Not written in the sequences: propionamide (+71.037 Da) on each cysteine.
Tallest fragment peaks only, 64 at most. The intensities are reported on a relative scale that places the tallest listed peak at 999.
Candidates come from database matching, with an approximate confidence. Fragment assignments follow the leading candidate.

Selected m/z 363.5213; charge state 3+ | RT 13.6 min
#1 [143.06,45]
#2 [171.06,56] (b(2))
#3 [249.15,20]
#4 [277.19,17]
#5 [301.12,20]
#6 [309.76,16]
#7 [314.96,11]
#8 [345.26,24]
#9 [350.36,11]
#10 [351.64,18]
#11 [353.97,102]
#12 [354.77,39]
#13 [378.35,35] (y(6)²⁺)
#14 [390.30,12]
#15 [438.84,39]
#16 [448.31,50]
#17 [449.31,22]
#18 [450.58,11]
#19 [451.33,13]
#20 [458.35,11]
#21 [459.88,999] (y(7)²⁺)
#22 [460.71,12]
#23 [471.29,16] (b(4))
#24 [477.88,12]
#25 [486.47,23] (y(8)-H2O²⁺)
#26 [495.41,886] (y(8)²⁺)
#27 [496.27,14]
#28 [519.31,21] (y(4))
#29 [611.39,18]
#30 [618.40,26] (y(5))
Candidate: VAYHVENTR
Estimated confidence: firm
PTMs: none
Formula: C47H73N15O15
Monoisotopic mass: 1087.5411 Da
Neutral mass: 1087.542 Da
Order taken from the database: E6-R9

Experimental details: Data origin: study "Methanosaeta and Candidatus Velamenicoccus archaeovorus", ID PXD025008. Digest: trypsin. These are CID spectra acquired on LTQ Orbitrap Velos. Low-resolution MS/MS; allow 0.5 m/z on fragment masses.